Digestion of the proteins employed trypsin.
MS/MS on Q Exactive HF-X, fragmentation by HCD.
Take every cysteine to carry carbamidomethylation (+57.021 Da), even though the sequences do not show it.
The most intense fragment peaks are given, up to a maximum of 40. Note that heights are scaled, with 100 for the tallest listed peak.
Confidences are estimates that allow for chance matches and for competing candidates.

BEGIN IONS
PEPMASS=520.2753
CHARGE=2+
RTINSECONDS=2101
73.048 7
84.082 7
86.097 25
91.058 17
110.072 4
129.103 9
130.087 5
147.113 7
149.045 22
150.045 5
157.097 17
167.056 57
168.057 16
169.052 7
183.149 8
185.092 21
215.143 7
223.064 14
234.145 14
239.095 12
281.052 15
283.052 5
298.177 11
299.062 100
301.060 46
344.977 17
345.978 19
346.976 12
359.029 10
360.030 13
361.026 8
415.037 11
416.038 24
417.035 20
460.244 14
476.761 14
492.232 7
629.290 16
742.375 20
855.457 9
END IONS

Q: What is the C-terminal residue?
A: That is lysine (K).

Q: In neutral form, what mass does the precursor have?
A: Neutral mass = 2 × (m/z − 1.00728) = 1038.536 Da.

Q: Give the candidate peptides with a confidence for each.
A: SPILHEESK 0.99

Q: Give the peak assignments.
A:
86.097 → Imm-L/I
185.092 → b2+
742.375 → y6+
157.097 → a2+
629.290 → y5+
234.145 → y2+
476.761 → y8++
298.177 → b3+
855.457 → y7+
129.103 → y1-H2O+
492.232 → y4+
84.082 → Imm-K-NH3
147.113 → y1+
130.087 → y1-NH3+
110.072 → Imm-H

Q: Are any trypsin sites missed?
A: No, none.

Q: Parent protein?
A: Exodeoxyribonuclease 1 (EXO1, P39875), residues 664 to 672.

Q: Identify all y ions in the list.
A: y1, y2, y4, y5, y6, y7 and y8.